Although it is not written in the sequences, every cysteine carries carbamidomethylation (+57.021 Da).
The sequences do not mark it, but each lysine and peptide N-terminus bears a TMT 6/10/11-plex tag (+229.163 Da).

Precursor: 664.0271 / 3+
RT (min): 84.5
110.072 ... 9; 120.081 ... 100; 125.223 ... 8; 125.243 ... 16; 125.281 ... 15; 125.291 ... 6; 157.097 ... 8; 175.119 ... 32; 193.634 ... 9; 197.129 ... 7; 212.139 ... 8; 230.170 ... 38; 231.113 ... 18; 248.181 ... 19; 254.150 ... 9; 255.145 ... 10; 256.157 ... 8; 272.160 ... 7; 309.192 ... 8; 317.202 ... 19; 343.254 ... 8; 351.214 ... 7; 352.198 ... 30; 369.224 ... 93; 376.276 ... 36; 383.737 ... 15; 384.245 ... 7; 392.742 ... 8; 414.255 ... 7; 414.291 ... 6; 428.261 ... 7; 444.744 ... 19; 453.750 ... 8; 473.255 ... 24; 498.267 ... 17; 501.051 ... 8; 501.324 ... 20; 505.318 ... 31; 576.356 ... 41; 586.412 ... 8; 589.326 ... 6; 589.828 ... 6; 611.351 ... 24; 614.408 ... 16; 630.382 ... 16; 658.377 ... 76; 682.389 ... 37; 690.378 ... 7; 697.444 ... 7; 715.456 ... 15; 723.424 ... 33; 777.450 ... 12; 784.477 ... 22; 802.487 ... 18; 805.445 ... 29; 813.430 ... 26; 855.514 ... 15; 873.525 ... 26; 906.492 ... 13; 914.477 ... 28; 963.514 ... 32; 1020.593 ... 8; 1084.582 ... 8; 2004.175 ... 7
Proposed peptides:
* SPPFFTGLTMALEPPR, probability 0.99
PTMs: only the fixed ones; Formula: C90[13C]4H145N20[15N]O24S; Bond coverage: 13 of 15; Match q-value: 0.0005; Organism: Gadus morhua; Precursor neutral mass: 1989.059 Da; Residues the ladder does not order: P3-F4
What each peak is: 120.08 [imm(F)], 175.12 [y1], 230.17 [cleaved tag], 254.15 [int. TGL-18], 255.15 [y2-17], 272.16 [int. TGL], 317.20 [b1], 351.21 [y3-18], 352.20 [y3-17], 369.22 [y3], 414.26 [b2], 498.27 [y4], 611.35 [y5], 630.38 [a4], 658.38 [b4], 682.39 [y6], 777.45 [a5], 805.45 [b5], 813.43 [y7], 906.49 [b6], 914.48 [y8], 963.51 [b7], 1084.58 [y10]

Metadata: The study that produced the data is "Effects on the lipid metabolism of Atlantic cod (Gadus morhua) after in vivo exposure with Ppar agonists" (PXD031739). The sample analysed here came from Gadus morhua. Juvenile male Atlantic cod were injected with the Ppar agonists WY-14,643 or GW501516 at low and high dose, or with solvent control. Liver proteomics with TMT 10-plex labelling was used to study effects on lipid metabolism. Sample details: material: liver. The enzyme used for digestion was trypsin. Acquisition details: instrument Q Exactive, fragmentation HCD.